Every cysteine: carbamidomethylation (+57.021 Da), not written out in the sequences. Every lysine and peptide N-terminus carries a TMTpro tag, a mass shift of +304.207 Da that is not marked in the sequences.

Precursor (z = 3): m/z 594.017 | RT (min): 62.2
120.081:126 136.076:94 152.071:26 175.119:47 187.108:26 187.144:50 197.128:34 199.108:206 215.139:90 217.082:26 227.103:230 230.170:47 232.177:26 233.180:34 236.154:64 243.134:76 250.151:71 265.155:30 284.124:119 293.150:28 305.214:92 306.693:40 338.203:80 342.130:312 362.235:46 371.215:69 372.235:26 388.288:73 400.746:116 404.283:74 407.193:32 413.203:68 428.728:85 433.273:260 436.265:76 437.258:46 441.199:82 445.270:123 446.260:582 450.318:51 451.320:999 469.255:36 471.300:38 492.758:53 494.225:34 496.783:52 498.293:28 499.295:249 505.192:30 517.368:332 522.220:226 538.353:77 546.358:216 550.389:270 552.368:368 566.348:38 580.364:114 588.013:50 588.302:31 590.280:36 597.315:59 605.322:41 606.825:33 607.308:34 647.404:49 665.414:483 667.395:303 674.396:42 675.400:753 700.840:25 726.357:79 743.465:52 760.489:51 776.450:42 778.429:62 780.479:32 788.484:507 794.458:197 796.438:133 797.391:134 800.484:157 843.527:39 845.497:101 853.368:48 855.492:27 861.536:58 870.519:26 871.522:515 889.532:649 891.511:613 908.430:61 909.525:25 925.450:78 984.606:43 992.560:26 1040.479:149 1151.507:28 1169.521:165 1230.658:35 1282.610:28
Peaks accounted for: y1 = 451.32, y2 = 550.39, y3 = 665.41, y4 = 794.46, y5 = 891.51, y5 2+ = 446.26, y6 = 992.56, y6 2+ = 496.78, b1 = 433.27, b2 = 546.36, b3 = 675.40, b4 = 788.48, b5 = 889.53, b8 = 1230.66, y4-H2O = 776.45, y5-H2O 2+ = 437.26, b5-H2O = 871.52, a3 = 647.40, a4 = 760.49, a5 = 861.54, precursor-H2O 3+ = 588.01, int(LT-CO) = 187.14, int(LT-H2O) = 197.13, int(TP) = 199.11, int(LT) = 215.14, int(PE) = 227.10, int(IE) = 243.13, int(PED) = 342.13, int(PEDV) = 441.20, cleaved tag = 305.21
Leading candidate: QIELTPEDVK (99%)
Mods: only the fixed ones
Molecular formula: C67[13C]14H136N14[15N]4O25
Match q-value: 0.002
Residues whose order the peaks leave open: none

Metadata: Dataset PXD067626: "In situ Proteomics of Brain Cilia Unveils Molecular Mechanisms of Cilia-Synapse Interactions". Sample from Mus musculus. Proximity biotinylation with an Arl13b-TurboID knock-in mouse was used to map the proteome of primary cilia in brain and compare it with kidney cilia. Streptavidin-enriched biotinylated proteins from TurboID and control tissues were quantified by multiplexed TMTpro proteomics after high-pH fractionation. Recorded for this sample: extract: streptavidin-enriched biotinylated proteins; fraction: fraction 4. Digestion of the proteins employed trypsin. Method used for fragmentation: HCD.